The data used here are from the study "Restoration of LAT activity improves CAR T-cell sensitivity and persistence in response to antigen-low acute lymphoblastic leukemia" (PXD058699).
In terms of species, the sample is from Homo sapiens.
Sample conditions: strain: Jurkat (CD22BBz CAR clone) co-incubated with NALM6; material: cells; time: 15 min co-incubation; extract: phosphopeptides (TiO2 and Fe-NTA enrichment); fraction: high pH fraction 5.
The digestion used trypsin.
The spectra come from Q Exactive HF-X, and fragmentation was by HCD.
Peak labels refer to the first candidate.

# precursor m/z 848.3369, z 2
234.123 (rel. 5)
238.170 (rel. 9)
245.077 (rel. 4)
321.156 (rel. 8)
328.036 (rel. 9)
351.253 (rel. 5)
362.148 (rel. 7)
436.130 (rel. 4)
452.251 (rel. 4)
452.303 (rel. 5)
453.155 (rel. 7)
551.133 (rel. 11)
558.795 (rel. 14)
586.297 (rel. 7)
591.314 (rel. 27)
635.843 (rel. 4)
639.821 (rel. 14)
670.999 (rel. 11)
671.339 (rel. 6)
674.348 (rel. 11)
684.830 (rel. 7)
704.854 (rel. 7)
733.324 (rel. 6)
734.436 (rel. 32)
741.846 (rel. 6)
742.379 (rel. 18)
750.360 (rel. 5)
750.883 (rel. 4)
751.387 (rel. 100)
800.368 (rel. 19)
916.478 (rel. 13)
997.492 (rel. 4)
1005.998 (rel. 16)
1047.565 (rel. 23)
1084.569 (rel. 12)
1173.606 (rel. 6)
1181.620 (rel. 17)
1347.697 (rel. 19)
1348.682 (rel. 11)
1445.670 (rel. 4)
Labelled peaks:
- 238.170: y2
- 328.036: b2
- 351.253: y3
- 452.303: y4
- 551.133: b5-H3PO4
- 558.795: y11-H3PO4(2+)
- 734.436: y7
- 1047.565: y10
- 1173.606: y12-H3PO4
Interpretation: C(+57.02)S(+79.97)PGS(+79.97)PTDPNATLSK(+4.03), almost certain
PTMs: carbamidomethylation on C1, phosphorylation on S2, phosphorylation on S5 and a SILAC label on K15; Calculated mass: 1694.6562 Da; Mass error: +1.8 ppm; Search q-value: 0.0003; Protein match: Forkhead box protein J2 (FOXJ2, Q9P0K8); Order taken from the database: C1-S2, P3-S5, P6-D8, P9-A11, S14-K15